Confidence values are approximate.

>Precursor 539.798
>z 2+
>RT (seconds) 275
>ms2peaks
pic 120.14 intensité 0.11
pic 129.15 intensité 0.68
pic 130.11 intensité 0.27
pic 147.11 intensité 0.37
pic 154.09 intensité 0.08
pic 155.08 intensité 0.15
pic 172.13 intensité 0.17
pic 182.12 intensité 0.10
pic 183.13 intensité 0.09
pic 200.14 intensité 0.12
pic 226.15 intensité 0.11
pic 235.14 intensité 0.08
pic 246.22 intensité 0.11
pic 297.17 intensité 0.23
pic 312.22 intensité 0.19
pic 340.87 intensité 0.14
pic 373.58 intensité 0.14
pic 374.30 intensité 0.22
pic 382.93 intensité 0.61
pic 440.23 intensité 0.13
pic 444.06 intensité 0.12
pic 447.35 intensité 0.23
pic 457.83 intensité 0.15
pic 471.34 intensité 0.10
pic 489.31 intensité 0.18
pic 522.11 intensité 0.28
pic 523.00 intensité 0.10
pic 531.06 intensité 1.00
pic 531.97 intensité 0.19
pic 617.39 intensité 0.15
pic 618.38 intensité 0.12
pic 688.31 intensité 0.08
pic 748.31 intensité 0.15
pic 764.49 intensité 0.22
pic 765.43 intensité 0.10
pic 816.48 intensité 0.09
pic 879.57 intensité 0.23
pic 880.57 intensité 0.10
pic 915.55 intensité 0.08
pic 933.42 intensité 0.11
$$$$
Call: QAN[+0.9840]FKDKVK
Confidence: high, 95%
Other candidates: nothing close
PTMs: deamidation on N3
Elemental formula: C48H79N13O15
Theoretical neutral mass: 1077.5819 Da
Share of listed intensity explained: 66%
From protein: Acid stress chaperone HdeA (hdeA, P0AET0)
Residues: 92-100
Stretches of unproven order: Q1-A2
Assigned peaks:
y1 147.11
y2 246.22
y3 374.30
y4 489.31
y5 617.39
y6 764.49
y6++ 382.93
y7 879.57
y7++ 440.23
b2 200.14
y1-H2O 129.15
y4-H2O 471.34
b2-H2O 182.12
b3-H2O 297.17
b6-NH3 688.31
b7-NH3 816.48
b8-NH3 915.55
a2 172.13
prec-H2O++ 531.06
imm. F 120.14
y6 iso1 765.43
y7 iso1 880.57

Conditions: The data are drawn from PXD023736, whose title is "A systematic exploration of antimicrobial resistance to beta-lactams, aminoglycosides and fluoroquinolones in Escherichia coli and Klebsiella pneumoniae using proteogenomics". Sample species: Escherichia coli. Recorded for this sample: material: cell pellet; medium: Mueller-Hinton II broth; time: overnight culture. Digestion was done with trypsin. The fragmentation method was HCD, and the measurements were made on Orbitrap Fusion Lumos. The fragment scans are low resolution (about ±0.5 m/z).